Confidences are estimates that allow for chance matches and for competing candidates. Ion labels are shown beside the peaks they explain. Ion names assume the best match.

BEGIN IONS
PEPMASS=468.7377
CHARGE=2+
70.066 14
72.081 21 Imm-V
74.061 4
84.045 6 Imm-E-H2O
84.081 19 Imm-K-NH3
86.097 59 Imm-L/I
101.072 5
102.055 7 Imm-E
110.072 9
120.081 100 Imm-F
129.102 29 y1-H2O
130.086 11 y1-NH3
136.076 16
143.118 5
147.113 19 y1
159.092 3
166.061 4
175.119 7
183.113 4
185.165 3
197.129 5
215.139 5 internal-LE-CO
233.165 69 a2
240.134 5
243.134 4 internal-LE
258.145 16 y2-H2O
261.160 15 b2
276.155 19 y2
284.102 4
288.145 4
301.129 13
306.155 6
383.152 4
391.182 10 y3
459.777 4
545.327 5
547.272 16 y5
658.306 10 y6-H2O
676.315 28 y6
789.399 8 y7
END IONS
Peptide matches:
#1 FLEGVDEK (0.99)
Elemental formula: C42H65N9O15 | Calculated monoisotopic mass: 935.4600 Da | Precursor error: +0.9 ppm | Intensity explained: 79% | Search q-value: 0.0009 | From protein: ABC transporter domain-containing protein (BJF96_g6199, A0AA45AKM2) | Location: 221-228

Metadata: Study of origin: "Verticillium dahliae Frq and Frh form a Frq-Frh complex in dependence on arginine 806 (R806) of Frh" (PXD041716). Species sampled: Verticillium dahliae JR2. Sample conditions: strain: JR2; material: mycelium; medium: simulated xylem medium; time: 2 days; extract: GFP pull-down eluate. Cleavage enzyme: trypsin. The instrument in this experiment was Q Exactive HF. Note that fragments of known charge are reported as if singly charged.